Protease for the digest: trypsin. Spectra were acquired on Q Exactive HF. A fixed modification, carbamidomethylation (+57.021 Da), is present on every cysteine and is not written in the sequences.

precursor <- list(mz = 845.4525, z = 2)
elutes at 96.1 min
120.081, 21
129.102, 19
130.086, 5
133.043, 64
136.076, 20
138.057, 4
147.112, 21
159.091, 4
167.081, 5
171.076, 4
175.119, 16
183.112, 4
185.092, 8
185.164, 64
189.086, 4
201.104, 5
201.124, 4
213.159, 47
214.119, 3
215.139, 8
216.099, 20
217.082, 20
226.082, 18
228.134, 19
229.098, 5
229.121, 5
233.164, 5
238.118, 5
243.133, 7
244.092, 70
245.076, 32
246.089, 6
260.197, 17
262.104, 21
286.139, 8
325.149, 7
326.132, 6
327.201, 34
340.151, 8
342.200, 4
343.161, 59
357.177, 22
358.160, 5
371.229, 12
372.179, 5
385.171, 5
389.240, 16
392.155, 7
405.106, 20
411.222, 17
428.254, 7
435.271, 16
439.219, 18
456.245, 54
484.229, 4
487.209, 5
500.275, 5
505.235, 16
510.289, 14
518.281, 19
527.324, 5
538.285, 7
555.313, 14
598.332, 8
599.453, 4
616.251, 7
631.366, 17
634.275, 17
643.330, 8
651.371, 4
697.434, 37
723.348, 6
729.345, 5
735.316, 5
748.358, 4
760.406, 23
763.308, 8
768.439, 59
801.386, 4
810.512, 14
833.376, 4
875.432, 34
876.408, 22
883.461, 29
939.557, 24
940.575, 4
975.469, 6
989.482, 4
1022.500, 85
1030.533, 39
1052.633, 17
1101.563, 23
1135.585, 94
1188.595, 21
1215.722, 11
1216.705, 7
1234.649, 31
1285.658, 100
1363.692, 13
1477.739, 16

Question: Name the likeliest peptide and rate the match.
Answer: VLNEVIFDELEEIK
Posterior probability: 0.99

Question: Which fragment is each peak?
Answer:
120.08: F immonium
129.10: y1-H2O
130.09: y1-NH3
147.11: y1
185.16: a2
213.16: b2
260.20: y2
325.15: internal NEV-H2O
327.20: b3
340.15: internal DEL-H2O
342.20: internal EVI
343.16: internal NEV
357.18: internal LNE
358.16: internal DEL
371.23: y3-H2O
372.18: internal ELE
389.24: y3
439.22: b4-NH3
456.25: b4
500.28: y4-H2O
518.28: y4
538.29: b5-NH3
555.31: b5
631.37: y5
651.37: b6-NH3
760.41: y6
875.43: y7
1022.50: y8
1135.59: y9
1234.65: y10
1363.69: y11
1477.74: y12